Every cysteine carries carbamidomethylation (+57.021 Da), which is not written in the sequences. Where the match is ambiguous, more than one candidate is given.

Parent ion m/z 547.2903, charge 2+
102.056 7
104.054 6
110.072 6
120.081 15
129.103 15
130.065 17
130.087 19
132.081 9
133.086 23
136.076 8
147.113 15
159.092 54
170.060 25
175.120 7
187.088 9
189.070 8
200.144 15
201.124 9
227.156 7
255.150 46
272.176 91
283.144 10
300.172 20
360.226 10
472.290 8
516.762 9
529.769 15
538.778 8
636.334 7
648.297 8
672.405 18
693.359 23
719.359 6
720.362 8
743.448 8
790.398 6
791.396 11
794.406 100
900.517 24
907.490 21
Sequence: WLTGFENVK
Confidence: 99%
Mods: none
Elemental formula: C52H76N12O14
Monoisotopic mass: 1092.5604 Da
Explained intensity: 55%
Bond coverage: 6 of 8
Source protein: carbonic anhydrase (KB449_11485, A0ABT6TFV2)
Neutral mass: 1092.566 Da
Annotated peaks: y1 = 147.113 | y3 = 360.226 | y5 = 636.334 | y6 = 693.359 | y7 = 794.406 | y8 = 907.490 | b2 = 300.172 | y1-H2O = 129.103 | y1-NH3 = 130.087 | a2 = 272.176 | precursor-NH3 2+ = 538.778 | Imm-E = 102.056 | Imm-F = 120.081 | Imm-W = 159.092

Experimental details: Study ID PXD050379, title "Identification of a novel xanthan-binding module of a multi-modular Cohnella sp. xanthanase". Sample organism: Cohnella sp. Sample conditions: strain: 56 VKM B-36720; genome: JAZDQE000000000; material: culture supernatant (secretome); extract: in-gel tryptic digest. Protein digestion was performed with trypsin. Acquisition: HCD on Q Exactive HF.